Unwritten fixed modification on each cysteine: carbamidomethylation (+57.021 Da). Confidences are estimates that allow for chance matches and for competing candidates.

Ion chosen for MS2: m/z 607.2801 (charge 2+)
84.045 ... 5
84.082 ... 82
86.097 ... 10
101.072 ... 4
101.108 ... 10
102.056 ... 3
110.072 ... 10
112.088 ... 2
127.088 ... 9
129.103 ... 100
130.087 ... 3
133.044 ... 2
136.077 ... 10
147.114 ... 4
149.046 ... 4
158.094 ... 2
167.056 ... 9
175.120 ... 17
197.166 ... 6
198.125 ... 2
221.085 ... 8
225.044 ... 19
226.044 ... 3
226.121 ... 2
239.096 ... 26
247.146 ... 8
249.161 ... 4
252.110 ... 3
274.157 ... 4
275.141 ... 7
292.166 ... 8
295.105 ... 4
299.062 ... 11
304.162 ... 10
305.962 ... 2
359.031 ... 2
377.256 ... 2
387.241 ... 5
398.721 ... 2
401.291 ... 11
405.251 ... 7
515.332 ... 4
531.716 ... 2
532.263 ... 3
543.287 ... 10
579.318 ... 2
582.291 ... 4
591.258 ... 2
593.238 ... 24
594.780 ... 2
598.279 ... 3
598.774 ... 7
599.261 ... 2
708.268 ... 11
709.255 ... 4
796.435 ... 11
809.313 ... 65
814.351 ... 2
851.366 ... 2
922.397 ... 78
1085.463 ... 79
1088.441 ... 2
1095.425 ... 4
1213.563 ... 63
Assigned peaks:
175.120  y1+
304.162  y2+
593.238  y4+
708.268  y5+
809.313  y6+
922.397  y7+
1085.463  y8+
292.166  b2+
405.251  b3+
158.094  y1-NH3+
274.157  b2-H2O+
275.141  b2-NH3+
387.241  b3-H2O+
101.108  a1+
377.256  a3+
598.279  precursor-H2O++
598.774  precursor-NH3++
1213.563  precursor+
84.045  immonium E-H2O
84.082  immonium K-NH3
86.097  immonium L/I
102.056  immonium E
112.088  immonium R-NH3
133.044  immonium C(cam)
136.077  immonium Y
Best hit: KYITDCEER (secure)
PTMs: only the fixed ones
Matched intensity: 63%
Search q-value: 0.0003
Observed mass: 1212.546 Da
Stretches of unproven order: C6-E7

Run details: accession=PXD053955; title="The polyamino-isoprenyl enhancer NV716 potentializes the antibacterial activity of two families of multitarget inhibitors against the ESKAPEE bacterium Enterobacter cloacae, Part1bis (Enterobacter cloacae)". The sample was sourced from Enterobacter cloacae. Recorded for this sample: strain: ATCC 23355; material: cell lysate; extract: streptavidin enrichment of click-labelled proteins. The peptides come from proteins digested with trypsin. Data were collected on Q Exactive Plus. Fragments with a clear isotope pattern were recalculated as singly charged ions.